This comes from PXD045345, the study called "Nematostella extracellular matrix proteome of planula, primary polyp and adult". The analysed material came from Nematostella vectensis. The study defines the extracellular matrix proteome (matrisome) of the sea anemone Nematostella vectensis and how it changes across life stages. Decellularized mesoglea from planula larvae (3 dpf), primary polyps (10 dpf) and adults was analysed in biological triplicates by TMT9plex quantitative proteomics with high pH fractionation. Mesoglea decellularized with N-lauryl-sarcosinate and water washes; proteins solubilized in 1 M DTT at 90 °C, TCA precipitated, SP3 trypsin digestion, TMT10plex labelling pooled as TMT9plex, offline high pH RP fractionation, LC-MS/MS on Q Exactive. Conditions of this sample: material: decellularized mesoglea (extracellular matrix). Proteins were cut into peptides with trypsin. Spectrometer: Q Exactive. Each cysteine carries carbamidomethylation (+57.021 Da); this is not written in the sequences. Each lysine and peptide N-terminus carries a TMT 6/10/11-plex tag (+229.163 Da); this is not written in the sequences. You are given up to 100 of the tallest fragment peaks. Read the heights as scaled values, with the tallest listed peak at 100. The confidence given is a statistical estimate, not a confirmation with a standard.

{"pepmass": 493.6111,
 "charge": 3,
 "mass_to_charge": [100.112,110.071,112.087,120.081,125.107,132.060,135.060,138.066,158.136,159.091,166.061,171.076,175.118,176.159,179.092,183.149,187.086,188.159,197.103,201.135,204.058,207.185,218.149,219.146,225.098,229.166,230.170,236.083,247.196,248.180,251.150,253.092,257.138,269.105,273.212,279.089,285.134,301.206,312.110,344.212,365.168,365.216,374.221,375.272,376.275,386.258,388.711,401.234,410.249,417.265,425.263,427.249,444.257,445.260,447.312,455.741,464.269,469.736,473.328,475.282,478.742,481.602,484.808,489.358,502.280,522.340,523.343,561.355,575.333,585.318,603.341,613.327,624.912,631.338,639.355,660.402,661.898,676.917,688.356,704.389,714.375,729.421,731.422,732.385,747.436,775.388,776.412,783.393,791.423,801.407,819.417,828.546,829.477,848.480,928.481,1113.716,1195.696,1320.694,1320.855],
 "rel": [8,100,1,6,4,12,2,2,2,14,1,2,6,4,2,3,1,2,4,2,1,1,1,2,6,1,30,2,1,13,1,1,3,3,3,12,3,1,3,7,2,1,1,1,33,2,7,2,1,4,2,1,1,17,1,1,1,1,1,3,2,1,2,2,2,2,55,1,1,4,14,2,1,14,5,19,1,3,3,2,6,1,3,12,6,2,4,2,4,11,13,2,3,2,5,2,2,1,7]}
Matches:
1) NTWTSHFK (prob. 0.99)
Elemental formula: C63[13C]8H105N15[15N]2O17 | Calculated monoisotopic mass: 1477.8083 Da | Error: +2.1 ppm | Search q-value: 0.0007 | Protein: Soluble calcium-activated nucleotidase 1 (NEMVEDRAFT_v1g175561, A7SYE9) | Location: 101-108 | Residues whose order the peaks leave open: none
Identified fragments: 110.071: immonium H, 120.081: immonium F, 159.091: immonium W, 197.103: internal SH-CO, 225.098: internal SH, 230.170: intact tag, 257.138: internal HF-CO, 285.134: internal HF, 344.212: b1, 365.216: y4-H2O 2+, 374.221: y4 2+, 376.275: y1, 417.265: a2, 427.249: b2-H2O, 445.260: b2, 469.736: b6-H2O 2+, 478.742: b6 2+, 523.343: y2, 603.341: a3, 613.327: b3-H2O, 631.338: b3, 660.402: y3, 704.389: a4, 714.375: b4-H2O, 729.421: y4-H2O, 732.385: b4, 747.436: y4, 791.423: a5, 801.407: b5-H2O, 819.417: b5, 848.480: y5